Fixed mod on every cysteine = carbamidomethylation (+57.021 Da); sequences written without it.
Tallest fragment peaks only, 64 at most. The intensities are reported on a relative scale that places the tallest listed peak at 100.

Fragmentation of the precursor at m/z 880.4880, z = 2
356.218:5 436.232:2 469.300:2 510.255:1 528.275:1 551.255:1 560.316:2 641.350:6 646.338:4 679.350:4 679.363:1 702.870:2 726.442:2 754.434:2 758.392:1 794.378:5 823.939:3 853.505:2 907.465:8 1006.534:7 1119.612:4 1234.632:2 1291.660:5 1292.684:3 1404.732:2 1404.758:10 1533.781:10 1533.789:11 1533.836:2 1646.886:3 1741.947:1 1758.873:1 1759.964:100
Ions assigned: 436.232 [y3], 551.255 [y4], 679.350 [y5], 794.378 [y6], 907.465 [y7], 1006.534 [y8], 1119.612 [y9], 560.316 [y9++], 1234.632 [y10], 1291.660 [y11], 646.338 [y11++], 1404.758 [y12], 702.870 [y12++], 1533.789 [y13], 1646.886 [y14], 823.939 [y14++], 356.218 [b3], 469.300 [b4], 641.350 [b6], 754.434 [b7], 853.505 [b8], 758.392 [y13-H2O++], 726.442 [a7], 1759.964 [precursor]
Match: LIEIGDLVIDKDNFR 0.99
Precursor mass error: +5.6 ppm
Matched intensity: 89%
Bond coverage: 12 of 14
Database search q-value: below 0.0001
Source protein: Phosphate regulon transcriptional regulatory protein PhoB (D1631_07740, A0A3M7TE88)
Residues whose order the peaks leave open: N13-R15

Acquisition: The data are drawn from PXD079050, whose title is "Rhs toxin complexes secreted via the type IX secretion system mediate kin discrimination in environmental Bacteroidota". The biological material was derived from Chryseobacterium nematophagum. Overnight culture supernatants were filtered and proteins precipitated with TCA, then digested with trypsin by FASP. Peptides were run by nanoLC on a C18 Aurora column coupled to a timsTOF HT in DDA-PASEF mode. Sample details: material: culture supernatant (secreted proteins); time: overnight culture; extract: TCA precipitation. Digestion of the proteins employed trypsin. Spectra were acquired on timsTOF HT.